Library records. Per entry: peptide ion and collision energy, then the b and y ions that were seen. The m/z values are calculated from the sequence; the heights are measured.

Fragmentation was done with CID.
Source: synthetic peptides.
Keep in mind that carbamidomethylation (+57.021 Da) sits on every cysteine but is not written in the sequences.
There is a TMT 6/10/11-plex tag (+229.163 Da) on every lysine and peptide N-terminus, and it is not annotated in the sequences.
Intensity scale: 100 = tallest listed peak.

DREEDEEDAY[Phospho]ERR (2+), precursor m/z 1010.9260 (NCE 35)
1846.733/3 "b12"
1690.632/4 "b11"
1676.655/4 "y12"
1561.589/2 "b10"
1391.511/1 "y10"
1318.560/2 "b9"
1262.469/8 "y9"
1247.522/49 "b8"
1147.442/30 "y8"
1132.496/14 "b7"
1003.453/1 "b6"
889.356/13 "y6"
874.410/100 "b5"
845.820/2 "b11 2+"
838.831/54 "y12 2+"
781.298/7 "b10 2+"
774.329/44 "y5"
760.780/3 "y11 2+"
759.383/15 "b4"
703.292/3 "y4"
696.259/2 "y10 2+"
659.783/2 "b9 2+"
630.341/6 "b3"
502.230/1 "b6 2+"
501.298/6 "b2"
345.197/5 "b1"
331.220/4 "y2"

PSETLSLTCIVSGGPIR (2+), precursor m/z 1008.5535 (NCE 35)
1841.988/25 "b16"
1728.904/1 "b15"
1689.884/14 "y16"
1631.851/13 "b14"
1602.852/15 "y15"
1574.830/6 "b13"
1517.808/12 "b12"
1473.809/68 "y14"
1430.776/40 "b11"
1372.762/52 "y13"
1331.708/30 "b10"
1259.678/100 "y12"
1218.624/21 "b9"
1172.646/45 "y11"
1059.562/73 "y10"
1058.593/28 "b8"
958.514/50 "y9"
957.545/38 "b7"
845.446/22 "y16 2+"
844.461/53 "b6"
801.930/4 "y15 2+"
798.483/17 "y8"
757.429/48 "b5"
737.408/1 "y14 2+"
686.884/10 "y13 2+"
685.399/26 "y7"
644.345/50 "b4"
630.342/3 "y12 2+"
586.331/31 "y6"
543.298/58 "b3"
530.284/4 "y10 2+"
499.299/11 "y5"
442.277/8 "y4"
414.255/17 "b2"
399.745/2 "y8 2+"
385.256/4 "y3"
327.223/1 "b1"

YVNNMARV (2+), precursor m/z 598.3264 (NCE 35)
922.465/52 "b6"
851.428/50 "b5"
803.419/60 "y7"
720.388/74 "b4"
704.351/38 "y6"
606.345/20 "b3"
539.787/100 "b7 2+"
492.302/32 "b2"
476.265/18 "y4"
393.234/43 "b1"
352.679/1 "y6 2+"
345.224/8 "y3"
274.187/3 "y2"

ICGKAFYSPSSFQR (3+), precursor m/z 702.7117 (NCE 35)
1603.843/1 "y12"
1385.765/3 "b8"
1298.733/3 "b7"
1189.564/10 "y10"
1135.670/1 "b6"
1118.526/15 "y9"
988.601/3 "b5"
971.458/29 "y8"
966.508/77 "b13 2+"
917.564/2 "b4"
902.479/24 "b12 2+"
882.440/100 "y13 2+"
828.945/45 "b11 2+"
808.395/35 "y7"
802.425/29 "y12 2+"
785.429/28 "b10 2+"
773.914/6 "y11 2+"
721.363/36 "y6"
649.870/59 "b7 2+"
624.310/4 "y5"
568.339/50 "b6 2+"
560.306/2 "b3"
537.278/3 "y4"
503.285/12 "b2"
494.804/36 "b5 2+"
459.286/27 "b4 2+"
450.246/4 "y3"
361.185/6 "y6 2+"
343.254/18 "b1"
303.178/1 "y2"
269.143/2 "y4 2+"

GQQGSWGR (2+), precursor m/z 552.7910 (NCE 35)
930.463/56 "b7"
873.442/55 "b6"
818.390/16 "y7"
690.332/20 "y6"
687.362/85 "b5"
600.330/35 "b4"
562.273/21 "y5"
543.309/100 "b3"
505.252/14 "y4"
418.220/12 "y3"
415.250/26 "b2"
409.699/3 "y7 2+"
345.670/1 "y6 2+"
287.192/15 "b1"
253.130/1 "y4 2+"
232.140/3 "y2"
175.119/19 "y1"

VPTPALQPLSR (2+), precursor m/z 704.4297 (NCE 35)
1233.740/1 "b10"
1079.621/100 "y10"
982.568/1 "y9"
936.572/7 "b7"
881.520/7 "y8"
808.513/2 "b6"
600.346/1 "y5"
527.339/3 "b3"
472.288/3 "y4"
441.264/3 "y8 2+"
329.239/36 "b1"

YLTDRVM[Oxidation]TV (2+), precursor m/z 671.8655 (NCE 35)
1124.597/8 "b7"
977.562/3 "b6"
950.498/23 "y8"
878.493/4 "b5"
837.413/14 "y7"
736.366/4 "y6"
722.392/100 "b4"
621.339/59 "y5"
613.326/15 "b8 2+"
607.365/53 "b3"
562.802/23 "b7 2+"
506.318/17 "b2"
489.285/7 "b6 2+"
475.752/84 "y8 2+"
439.750/22 "b5 2+"
393.234/24 "b1"
366.169/3 "y3"
219.134/3 "y2"

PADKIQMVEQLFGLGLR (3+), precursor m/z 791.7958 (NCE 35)
1503.835/3 "y13"
1390.751/8 "y12"
1341.797/2 "b8"
1262.693/10 "y11"
1242.728/1 "b7"
1131.652/14 "y10"
1111.688/5 "b6"
1100.134/17 "b16 2+"
1043.592/14 "b15 2+"
1032.584/24 "y9"
1024.082/8 "y16 2+"
1015.081/8 "b14 2+"
988.564/9 "y15 2+"
983.629/3 "b5"
958.539/26 "b13 2+"
931.050/100 "y14 2+"
930.029/13 "b12 2+"
903.541/20 "y8"
870.545/3 "b4"
856.495/32 "b11 2+"
799.952/33 "b10 2+"
775.482/16 "y7"
752.421/2 "y13 2+"
735.923/23 "b9 2+"
695.879/3 "y12 2+"
671.402/43 "b8 2+"
662.398/20 "y6"
621.868/58 "b7 2+"
556.347/51 "b6 2+"
516.795/4 "y9 2+"
515.330/13 "y5"
513.287/65 "b3"
492.318/17 "b5 2+"
458.309/2 "y4"
435.776/12 "b4 2+"
398.260/5 "b2"
345.224/5 "y3"

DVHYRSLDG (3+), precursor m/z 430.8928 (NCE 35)
710.347/33 "y6"
608.320/26 "b8 2+"
581.324/3 "b3"
550.806/15 "b7 2+"
547.283/6 "y5"
494.264/4 "b6 2+"
473.741/100 "y8 2+"
450.748/4 "b5 2+"
444.266/14 "b2"
424.206/8 "y7 2+"
391.182/1 "y4"
372.698/1 "b4 2+"
345.197/66 "b1"
291.166/17 "b3 2+"
191.066/3 "y2"

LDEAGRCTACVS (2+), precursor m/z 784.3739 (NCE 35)
1363.630/2 "b10"
1225.494/12 "y11"
1203.599/3 "b9"
1132.562/1 "b8"
1110.467/30 "y10"
981.424/18 "y9"
910.387/5 "y8"
871.484/4 "b6"
853.365/2 "y7"
731.853/72 "b11 2+"
715.382/3 "b5"
697.264/2 "y6"
682.318/100 "b10 2+"
658.361/8 "b4"
602.303/8 "b9 2+"
587.324/20 "b3"
566.785/4 "b8 2+"
516.261/2 "b7 2+"
458.281/41 "b2"
436.186/6 "y4"
343.254/7 "b1"